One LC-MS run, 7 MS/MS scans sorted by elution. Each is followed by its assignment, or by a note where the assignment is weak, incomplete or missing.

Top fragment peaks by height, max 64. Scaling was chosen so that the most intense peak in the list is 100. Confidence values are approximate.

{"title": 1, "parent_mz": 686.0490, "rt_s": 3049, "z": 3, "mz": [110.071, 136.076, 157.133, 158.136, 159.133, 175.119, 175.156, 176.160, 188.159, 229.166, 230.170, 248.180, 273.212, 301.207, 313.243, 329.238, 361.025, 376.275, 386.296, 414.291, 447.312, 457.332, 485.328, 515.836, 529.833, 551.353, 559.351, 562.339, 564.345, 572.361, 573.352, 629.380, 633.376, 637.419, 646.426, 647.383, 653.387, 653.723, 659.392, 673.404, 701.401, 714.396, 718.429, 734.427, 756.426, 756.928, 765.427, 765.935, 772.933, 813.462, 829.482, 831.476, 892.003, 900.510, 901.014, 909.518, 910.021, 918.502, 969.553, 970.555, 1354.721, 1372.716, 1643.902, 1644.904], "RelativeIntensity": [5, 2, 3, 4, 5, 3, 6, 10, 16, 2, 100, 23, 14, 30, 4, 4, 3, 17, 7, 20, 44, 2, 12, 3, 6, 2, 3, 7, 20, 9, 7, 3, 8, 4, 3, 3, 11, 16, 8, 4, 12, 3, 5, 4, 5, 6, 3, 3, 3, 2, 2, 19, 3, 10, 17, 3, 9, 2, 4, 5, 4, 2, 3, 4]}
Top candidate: [TMT6plex]-ALASEK[TMT6plex]S[Phospho]PTADAK[TMT6plex] (prob. 99%)
Modified residues: a TMT 6/10/11-plex tag on the N-terminus, a TMT 6/10/11-plex tag on K6, phosphorylation on S7 and a TMT 6/10/11-plex tag on K13 | Monoisotopic mass: 2055.1222 Da | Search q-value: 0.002 | Taxon: Homo sapiens
Explained peaks:
ion	m/z
y1	376.275
y2	447.312
y3	562.339
y4	633.376
y5	734.427
y6	831.476
b1	301.207
b2	414.291
b3	485.328
b4	572.361
b5	701.401
b6++	529.833
y6-H2O	813.462
y8-H3PO4++	629.380
y11-H3PO4++	772.933
y12-H3PO4++	829.482
b7-H3PO4++	564.345
b11-H3PO4++	756.426
a1	273.212
a2	386.296
a3	457.332
a5	673.404
parent-H3PO4+++	653.387
whole tag	230.170
parent-H3PO4+++ M+1	653.723
b11-H3PO4++ M+1	756.928

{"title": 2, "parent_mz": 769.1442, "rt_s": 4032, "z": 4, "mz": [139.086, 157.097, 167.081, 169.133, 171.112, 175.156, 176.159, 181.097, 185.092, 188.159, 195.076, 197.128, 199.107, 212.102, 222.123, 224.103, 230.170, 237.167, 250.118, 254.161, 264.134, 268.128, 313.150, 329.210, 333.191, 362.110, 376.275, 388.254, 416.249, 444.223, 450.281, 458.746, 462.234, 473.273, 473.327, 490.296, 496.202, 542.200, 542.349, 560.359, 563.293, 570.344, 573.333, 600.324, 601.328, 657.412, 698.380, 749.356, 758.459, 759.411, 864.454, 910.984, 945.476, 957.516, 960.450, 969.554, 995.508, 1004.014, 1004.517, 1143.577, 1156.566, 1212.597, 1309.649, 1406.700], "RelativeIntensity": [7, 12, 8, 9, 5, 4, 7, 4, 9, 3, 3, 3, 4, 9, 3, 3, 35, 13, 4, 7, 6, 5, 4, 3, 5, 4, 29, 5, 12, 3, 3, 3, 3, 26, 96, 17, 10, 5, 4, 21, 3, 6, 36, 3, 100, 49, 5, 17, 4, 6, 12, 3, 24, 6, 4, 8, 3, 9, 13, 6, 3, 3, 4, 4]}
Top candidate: [TMT6plex]-WGQPPS[Phospho]PTPVPRPPDADPNTPSPK[TMT6plex] (prob. 75%); else [TMT6plex]-WGQPPSPT[Phospho]PVPRPPDADPNTPSPK[TMT6plex] (prob. 25%)
The peaks do not settle the modification site.
Taxon: Homo sapiens
Explained peaks, assuming the first:
ion	m/z
y1	376.275
y2	473.327
y2++	237.167
y3	560.359
y4	657.412
y4++	329.210
y5	758.459
y7	969.554
y16++	957.516
b1	416.249
b2	473.273
b3	601.328
b4	698.380
y3-H2O	542.349
b6-H3PO4	864.454
b15-H3PO4++	910.984
b17-H3PO4++	1004.014
a1	388.254
a3	573.333
PS-CO internal	157.097
PS-H2O internal	167.081
PV-CO internal	169.133
PT-CO internal	171.112
PT-H2O internal	181.097
PS internal	185.092
PV internal	197.128
PT internal	199.107
PN internal	212.102
PR internal	254.161
PNT internal	313.150
PPS[Phospho] internal	362.110
PVPR internal	450.281
PPDAD internal	496.202
PRPPD internal	563.293
whole tag	230.170
b17-H3PO4++ M+1	1004.517

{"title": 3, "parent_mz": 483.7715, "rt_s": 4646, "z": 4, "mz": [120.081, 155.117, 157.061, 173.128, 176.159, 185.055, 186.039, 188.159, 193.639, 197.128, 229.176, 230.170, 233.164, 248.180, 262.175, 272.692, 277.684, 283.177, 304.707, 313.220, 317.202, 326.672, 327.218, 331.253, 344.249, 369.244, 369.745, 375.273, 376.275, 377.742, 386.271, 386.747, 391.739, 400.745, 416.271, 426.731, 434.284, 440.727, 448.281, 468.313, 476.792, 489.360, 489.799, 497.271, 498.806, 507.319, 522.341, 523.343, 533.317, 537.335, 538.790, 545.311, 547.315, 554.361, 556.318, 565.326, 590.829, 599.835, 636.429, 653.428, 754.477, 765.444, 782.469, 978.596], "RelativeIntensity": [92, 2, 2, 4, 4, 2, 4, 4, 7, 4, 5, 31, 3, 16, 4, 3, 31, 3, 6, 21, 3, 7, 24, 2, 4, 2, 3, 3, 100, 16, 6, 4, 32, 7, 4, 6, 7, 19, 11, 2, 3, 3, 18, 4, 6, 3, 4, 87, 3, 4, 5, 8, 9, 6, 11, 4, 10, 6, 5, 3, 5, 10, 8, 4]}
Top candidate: [TMT6plex]-RVS[Phospho]VELTN[Deamidated]SLFK[TMT6plex] (prob. 85%)
Modified residues: a TMT 6/10/11-plex tag on the N-terminus, phosphorylation on S3, deamidation on N8 and a TMT 6/10/11-plex tag on K12 | Monoisotopic mass: 1931.0535 Da | Taxon: Homo sapiens
Explained peaks:
ion	m/z
y1	376.275
y2	523.343
y2++	262.175
y3	636.429
b1	386.271
b1++	193.639
b3++	326.672
b5++	440.727
b6++	497.271
b2-NH3	468.313
b3-H3PO4	554.361
b3-H3PO4++	277.684
b4-H3PO4	653.428
b4-H3PO4++	327.218
b5-H3PO4	782.469
b5-H3PO4++	391.739
b6-H3PO4++	448.281
b7-H3PO4++	498.806
b7-H2O++	538.790
b8-H3PO4++	556.318
b9-H3PO4++	599.835
Imm-F	120.081
whole tag	230.170

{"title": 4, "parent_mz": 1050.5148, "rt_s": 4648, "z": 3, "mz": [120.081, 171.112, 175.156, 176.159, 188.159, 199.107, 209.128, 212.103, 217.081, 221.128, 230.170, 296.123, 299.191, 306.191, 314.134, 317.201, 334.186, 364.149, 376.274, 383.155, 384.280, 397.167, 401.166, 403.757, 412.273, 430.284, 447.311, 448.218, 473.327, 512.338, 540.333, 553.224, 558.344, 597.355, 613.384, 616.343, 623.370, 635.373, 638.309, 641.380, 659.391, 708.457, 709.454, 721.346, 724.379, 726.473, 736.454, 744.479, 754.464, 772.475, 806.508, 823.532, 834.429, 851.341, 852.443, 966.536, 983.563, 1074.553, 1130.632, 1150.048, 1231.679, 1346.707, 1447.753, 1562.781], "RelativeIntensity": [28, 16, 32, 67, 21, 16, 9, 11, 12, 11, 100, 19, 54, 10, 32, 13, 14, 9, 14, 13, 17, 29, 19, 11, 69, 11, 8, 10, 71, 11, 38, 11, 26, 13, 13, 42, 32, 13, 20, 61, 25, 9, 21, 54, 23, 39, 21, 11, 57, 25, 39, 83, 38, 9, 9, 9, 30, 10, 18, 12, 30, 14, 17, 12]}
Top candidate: [TMT6plex]-S[Phospho]LQTLPTDSSTFDTDTFC[Carbamidomethyl]PPRPK[TMT6plex] (prob. 80%); else [TMT6plex]-SLQTLPT[Phospho]DSSTFDTDTFC[Carbamidomethyl]PPRPK[TMT6plex] (prob. 5%); else [TMT6plex]-SLQTLPTDS[Phospho]STFDTDTFC[Carbamidomethyl]PPRPK[TMT6plex] (prob. 5%)
The peaks do not settle the modification site.
Taxon: Homo sapiens
Explained peaks, assuming the first:
ion	m/z
y1	376.274
y2	473.327
y5	823.532
y5++	412.273
y6	983.563
y7	1130.632
y8	1231.679
y8++	616.343
y9	1346.707
y10	1447.753
y10++	724.379
y11	1562.781
b1	397.167
b3	638.309
b5	852.443
y4-NH3	709.454
y5-NH3	806.508
y5-NH3++	403.757
y6-NH3	966.536
b3-H3PO4	540.333
b4-H3PO4	641.380
b4-H2O	721.346
b5-H3PO4	754.464
b5-H2O	834.429
PT-CO internal	171.112
PT internal	199.107
TD internal	217.081
PTD-H2O internal	296.123
PTD internal	314.134
TFD internal	364.149
PTDS internal	401.166
Imm-F	120.081
whole tag	230.170

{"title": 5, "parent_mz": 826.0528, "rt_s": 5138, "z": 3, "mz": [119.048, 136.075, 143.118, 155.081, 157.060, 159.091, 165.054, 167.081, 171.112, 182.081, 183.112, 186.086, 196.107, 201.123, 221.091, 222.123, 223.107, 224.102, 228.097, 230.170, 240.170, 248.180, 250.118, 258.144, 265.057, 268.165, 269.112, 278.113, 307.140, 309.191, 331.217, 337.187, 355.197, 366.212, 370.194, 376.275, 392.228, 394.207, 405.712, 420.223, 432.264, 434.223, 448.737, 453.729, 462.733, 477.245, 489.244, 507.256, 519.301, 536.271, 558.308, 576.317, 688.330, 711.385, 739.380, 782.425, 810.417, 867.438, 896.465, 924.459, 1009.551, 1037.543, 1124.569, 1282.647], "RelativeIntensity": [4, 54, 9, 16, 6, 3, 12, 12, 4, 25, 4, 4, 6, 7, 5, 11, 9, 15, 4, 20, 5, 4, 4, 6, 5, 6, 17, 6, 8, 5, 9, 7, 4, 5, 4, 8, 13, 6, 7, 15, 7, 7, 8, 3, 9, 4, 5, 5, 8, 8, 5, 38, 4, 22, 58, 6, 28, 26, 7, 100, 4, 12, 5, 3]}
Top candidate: [TMT6plex]-TTSGYAGGLSSAYGGLTS[Phospho]PGLSY (prob. 70%); else [TMT6plex]-TTSGYAGGLSSAYGGLT[Phospho]SPGLSY (prob. 15%); else [TMT6plex]-TTSGYAGGLSSAY[Phospho]GGLTSPGLSY (prob. 10%)
The peaks do not settle the modification site.
Taxon: Homo sapiens
Explained peaks, assuming the first:
ion	m/z
y1	182.081
y2	269.112
y5	536.271
b1	331.217
b2	432.264
b3	519.301
b4	576.317
b5	739.380
b6	810.417
b7	867.438
b8	924.459
b9	1037.543
b10	1124.569
b12	1282.647
b4-H2O	558.308
a5	711.385
a6	782.425
a8	896.465
a9	1009.551
GL-CO internal	143.118
PG internal	155.081
GL internal	171.112
LS-H2O internal	183.112
AGG internal	186.086
LS internal	201.123
GY internal	221.091
GLS internal	258.144
S[Phospho]P internal	265.057
PGL internal	268.165
YGG internal	278.113
PGLS internal	355.197
Imm-Y	136.075
whole tag	230.170

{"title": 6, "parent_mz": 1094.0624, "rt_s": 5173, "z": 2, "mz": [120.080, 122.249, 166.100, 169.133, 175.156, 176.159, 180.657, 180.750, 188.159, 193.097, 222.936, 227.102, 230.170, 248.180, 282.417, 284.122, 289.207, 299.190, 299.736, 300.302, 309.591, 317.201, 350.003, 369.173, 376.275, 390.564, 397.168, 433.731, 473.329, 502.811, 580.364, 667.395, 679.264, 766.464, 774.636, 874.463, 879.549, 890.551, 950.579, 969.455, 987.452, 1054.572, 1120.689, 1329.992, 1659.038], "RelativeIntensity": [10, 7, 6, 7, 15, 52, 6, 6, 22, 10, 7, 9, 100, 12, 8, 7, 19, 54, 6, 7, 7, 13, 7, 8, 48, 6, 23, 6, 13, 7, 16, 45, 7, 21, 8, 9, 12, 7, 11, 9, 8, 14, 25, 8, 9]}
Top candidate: [TMT6plex]-S[Phospho]PGGGSEAN[Deamidated]GLALVSGFK[TMT6plex] (prob. 85%); else [TMT6plex]-S[Phospho]PGGGSEANGLALVSGFK[TMT6plex] as its M+1 isotope (prob. 5%)
Either deamidation, or the instrument picked a heavier isotope.
Modified residues: a TMT 6/10/11-plex tag on the N-terminus, phosphorylation on S1, deamidation on N9 and a TMT 6/10/11-plex tag on K18 | Monoisotopic mass: 2186.1026 Da | Taxon: Homo sapiens
Explained peaks, assuming the first:
ion	m/z
y1	376.275
y3	580.364
y4	667.395
y5	766.464
y6	879.549
y7	950.579
y9	1120.689
b1	397.168
a1	369.173
Imm-F	120.080
whole tag	230.170

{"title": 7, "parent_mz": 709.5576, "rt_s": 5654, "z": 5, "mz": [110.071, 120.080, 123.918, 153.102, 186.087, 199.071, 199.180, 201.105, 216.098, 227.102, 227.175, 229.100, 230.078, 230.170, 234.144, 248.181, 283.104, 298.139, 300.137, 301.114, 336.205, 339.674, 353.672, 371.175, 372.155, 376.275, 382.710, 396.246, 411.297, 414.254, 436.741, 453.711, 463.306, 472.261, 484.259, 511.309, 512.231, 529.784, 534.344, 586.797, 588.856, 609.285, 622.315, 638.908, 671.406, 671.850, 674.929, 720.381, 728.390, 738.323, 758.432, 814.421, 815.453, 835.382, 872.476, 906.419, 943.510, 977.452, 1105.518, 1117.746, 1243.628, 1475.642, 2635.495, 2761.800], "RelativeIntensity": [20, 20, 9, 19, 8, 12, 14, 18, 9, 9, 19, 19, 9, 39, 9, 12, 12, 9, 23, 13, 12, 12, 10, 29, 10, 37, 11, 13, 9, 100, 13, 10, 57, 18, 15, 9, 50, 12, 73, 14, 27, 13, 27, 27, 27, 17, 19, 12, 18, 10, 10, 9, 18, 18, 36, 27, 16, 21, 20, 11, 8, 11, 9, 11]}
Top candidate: [TMT6plex]-TT[Phospho]PPEAAQNGQSPMAALILVADNAGGSHASK[TMT6plex] as its M+1 isotope (prob. 55%); else [TMT6plex]-T[Phospho]TPPEAAQN[Deamidated]GQSPMAALILVADNAGGSHASK[TMT6plex] (prob. 30%); else [TMT6plex]-T[Phospho]TPPEAAQNGQSPMAALILVADNAGGSHASK[TMT6plex] as its M+1 isotope (prob. 10%)
Taxon: Homo sapiens
Explained peaks, assuming the first:
ion	m/z
y1	376.275
y2	463.306
y3	534.344
y4	671.406
y4++	336.205
y5	758.432
y6	815.453
y7	872.476
y7++	436.741
y8	943.510
y8++	472.261
y10++	586.797
y11	1243.628
y11++	622.315
y12++	671.850
y13++	728.390
b2	512.231
b3	609.285
b5	835.382
b6	906.419
b7	977.452
b8	1105.518
b2-H3PO4	414.254
b3-H3PO4	511.309
GQ internal	186.087
LI-CO internal	199.180
PM-CO internal	201.105
QS internal	216.098
PE internal	227.102
LI internal	227.175
PM internal	229.100
DN internal	230.078
PEA internal	298.139
PMA internal	300.137
ADN internal	301.114
PMAA internal	371.175
ALIL internal	411.297
PMAAL internal	484.259
Imm-H	110.071
whole tag	230.170

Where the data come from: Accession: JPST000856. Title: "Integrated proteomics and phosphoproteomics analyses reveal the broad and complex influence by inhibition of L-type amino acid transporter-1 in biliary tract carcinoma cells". Sample origin: Homo sapiens. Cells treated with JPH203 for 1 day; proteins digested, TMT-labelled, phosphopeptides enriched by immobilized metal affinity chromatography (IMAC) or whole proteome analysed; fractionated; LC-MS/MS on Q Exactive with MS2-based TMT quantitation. Conditions of this sample: strain: KKU-213; material: biliary tract cancer cells; extract: IMAC phosphopeptide enrichment. The proteins underwent trypsin digestion. MS used: Q Exactive.